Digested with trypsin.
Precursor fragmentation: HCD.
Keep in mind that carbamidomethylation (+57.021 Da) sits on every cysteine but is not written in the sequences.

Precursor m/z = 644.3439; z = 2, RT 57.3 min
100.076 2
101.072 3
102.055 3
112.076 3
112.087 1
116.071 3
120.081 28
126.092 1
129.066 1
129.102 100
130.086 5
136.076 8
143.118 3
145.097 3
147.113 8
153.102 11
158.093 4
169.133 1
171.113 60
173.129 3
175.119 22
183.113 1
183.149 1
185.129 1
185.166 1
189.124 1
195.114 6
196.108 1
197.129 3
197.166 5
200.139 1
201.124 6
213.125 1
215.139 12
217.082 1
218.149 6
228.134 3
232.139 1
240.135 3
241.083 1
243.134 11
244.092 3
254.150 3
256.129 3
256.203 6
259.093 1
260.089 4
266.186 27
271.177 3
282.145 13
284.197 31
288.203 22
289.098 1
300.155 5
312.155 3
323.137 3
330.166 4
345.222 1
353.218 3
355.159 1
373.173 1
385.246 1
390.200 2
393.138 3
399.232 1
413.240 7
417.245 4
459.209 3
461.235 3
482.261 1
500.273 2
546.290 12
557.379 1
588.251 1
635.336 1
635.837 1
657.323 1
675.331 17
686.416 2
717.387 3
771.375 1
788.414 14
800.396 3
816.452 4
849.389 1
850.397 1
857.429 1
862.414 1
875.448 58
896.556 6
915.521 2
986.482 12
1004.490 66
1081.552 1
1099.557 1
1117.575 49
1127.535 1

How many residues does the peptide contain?
10 residues in total.

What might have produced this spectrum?
1) (ac)-KIESLEEEIR [0.99]

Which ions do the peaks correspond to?
imm. E at 102.055 | imm. R-NH3 at 112.087 | a1 at 143.118 | y1-NH3 at 158.093 | b1 at 171.113 | internal SL-CO at 173.129 | y1 at 175.119 | internal SL-H2O at 183.113 | internal SL at 201.124 | internal IE-CO at 215.139 | internal ES at 217.082 | internal EE-H2O at 241.083 | internal IE at 243.134 | a2 at 256.203 | internal EE at 259.093 | b2-H2O at 266.186 | y2-NH3 at 271.177 | b2 at 284.197 | y2 at 288.203 | internal IES-H2O at 312.155 | internal IES at 330.166 | a3 at 385.246 | y3-H2O at 399.232 | b3 at 413.240 | y3 at 417.245 | internal ESLE at 459.209 | b4-H2O at 482.261 | b4 at 500.273 | y4 at 546.290 | precursor-H2O^2 at 635.336 | precursor-NH3^2 at 635.837 | y5-H2O at 657.323 | y5 at 675.331 | y6 at 788.414 | y7-H2O at 857.429 | y7 at 875.448 | y8-H2O at 986.482 | y8 at 1004.490 | y9-H2O at 1099.557 | y9 at 1117.575

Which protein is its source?
Glial fibrillary acidic protein (GFAP, P14136), residues 189 to 198.

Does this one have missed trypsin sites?
Missed after K1; count 1.

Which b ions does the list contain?
b1, b2, b3 and b4.

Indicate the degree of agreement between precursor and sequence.
The error is +1.1 ppm relative to the theoretical m/z of 644.3432.